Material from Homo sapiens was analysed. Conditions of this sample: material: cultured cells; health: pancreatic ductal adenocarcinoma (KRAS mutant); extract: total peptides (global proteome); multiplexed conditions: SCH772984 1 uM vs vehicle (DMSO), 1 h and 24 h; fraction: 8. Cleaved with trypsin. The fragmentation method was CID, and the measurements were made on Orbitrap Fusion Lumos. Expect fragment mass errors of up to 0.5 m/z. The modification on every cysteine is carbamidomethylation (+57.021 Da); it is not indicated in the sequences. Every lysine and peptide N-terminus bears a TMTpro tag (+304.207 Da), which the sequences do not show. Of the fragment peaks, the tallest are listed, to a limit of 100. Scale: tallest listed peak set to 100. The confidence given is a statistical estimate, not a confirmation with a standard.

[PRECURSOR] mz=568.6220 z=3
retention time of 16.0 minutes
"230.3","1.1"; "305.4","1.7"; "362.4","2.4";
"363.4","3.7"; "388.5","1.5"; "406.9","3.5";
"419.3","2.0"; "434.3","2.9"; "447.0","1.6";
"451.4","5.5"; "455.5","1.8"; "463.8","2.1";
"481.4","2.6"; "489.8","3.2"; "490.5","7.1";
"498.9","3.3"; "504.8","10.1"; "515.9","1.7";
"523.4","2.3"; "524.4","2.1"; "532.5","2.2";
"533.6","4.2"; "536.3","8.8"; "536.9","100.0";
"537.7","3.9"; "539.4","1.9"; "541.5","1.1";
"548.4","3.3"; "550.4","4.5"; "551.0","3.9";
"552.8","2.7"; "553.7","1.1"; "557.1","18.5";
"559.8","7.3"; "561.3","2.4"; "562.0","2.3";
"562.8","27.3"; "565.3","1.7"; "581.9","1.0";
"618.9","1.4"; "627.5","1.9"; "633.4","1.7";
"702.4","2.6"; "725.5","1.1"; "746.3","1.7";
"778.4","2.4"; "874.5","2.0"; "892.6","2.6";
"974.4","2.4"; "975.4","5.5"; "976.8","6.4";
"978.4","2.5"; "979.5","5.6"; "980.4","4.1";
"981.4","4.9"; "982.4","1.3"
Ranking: {"QESENSCNK": "confident"}
Chemical formula: C56[13C]14H116N16[15N]4O26S | Calculated monoisotopic mass: 1702.8441 Da | Error: +0.0 ppm | Cleavages seen: 4 of 8 | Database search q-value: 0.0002 | Protein match: Protein PRRC2C (PRRC2C, Q9Y520) | Organism: Homo sapiens | Precursor neutral mass: 1702.844 Da | Order not fixed by the main ion series: Q1-E4, C7-N8
Assigned peaks:
mz,ion
406.9,y4²⁺
434.3,y1-NH3
451.4,y1
463.8,y5²⁺
548.4,y2-NH3
778.4,b4
892.6,b5
979.5,b6
980.4,b6 isotope